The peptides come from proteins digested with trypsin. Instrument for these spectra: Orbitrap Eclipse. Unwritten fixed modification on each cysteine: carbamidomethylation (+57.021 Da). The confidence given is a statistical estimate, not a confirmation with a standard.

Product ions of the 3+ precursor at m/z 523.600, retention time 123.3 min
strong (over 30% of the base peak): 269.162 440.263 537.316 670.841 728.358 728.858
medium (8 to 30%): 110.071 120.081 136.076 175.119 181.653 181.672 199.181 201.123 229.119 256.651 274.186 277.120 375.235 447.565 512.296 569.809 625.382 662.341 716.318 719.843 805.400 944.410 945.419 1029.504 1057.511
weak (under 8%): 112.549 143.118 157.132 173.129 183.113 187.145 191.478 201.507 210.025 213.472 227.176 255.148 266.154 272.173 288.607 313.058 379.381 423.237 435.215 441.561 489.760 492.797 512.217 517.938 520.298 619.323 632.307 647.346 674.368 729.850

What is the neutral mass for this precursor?
1567.778 Da, i.e. (m/z − 1.00728) × 3.

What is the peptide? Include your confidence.
* IDSDREPMIHTVR (0.99)

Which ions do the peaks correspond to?
110.071 is Imm-H, 175.119 is y1, 201.123 is a2, 229.119 is b2, 256.651 is y4++, 274.186 is y2, 375.235 is y3, 447.565 is y11+++, 512.296 is y4, 569.809 is y9++, 625.382 is y5, 670.841 is y11++, 716.318 is b6, 719.843 is y12-NH3++, 728.358 is y12++, 728.858 is y12++ M+1, 944.410 is b8, 945.419 is b8 M+1, 1029.504 is a9, 1057.511 is b9